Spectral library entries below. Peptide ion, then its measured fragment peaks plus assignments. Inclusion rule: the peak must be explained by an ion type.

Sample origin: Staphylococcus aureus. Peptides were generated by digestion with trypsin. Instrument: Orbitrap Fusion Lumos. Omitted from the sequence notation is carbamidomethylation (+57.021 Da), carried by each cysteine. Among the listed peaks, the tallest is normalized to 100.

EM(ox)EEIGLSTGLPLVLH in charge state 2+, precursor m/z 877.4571
110.071 : 11 Imm-H, 156.076 : 24 y1+, 171.112 : 10 internal IG, 201.123 : 11 internal LS, 211.144 : 17 internal LP,
259.074 : 47 b2-H2O+, 269.160 : 28 y2+, 277.085 : 23 b2+, 310.212 : 27 internal PLV, 368.229 : 13 y3+,
388.118 : 50 b3-H2O+, 406.126 : 22 b3+, 423.297 : 16 internal LPLV, 517.160 : 47 b4-H2O+, 535.170 : 28 b4+,
578.367 : 100 y5+, 748.478 : 10 y7+, 849.511 : 14 y8+, 936.551 : 34 y9+, 1106.655 : 92 y11+,
1219.740 : 26 y12+
Assignment confidence: 0.99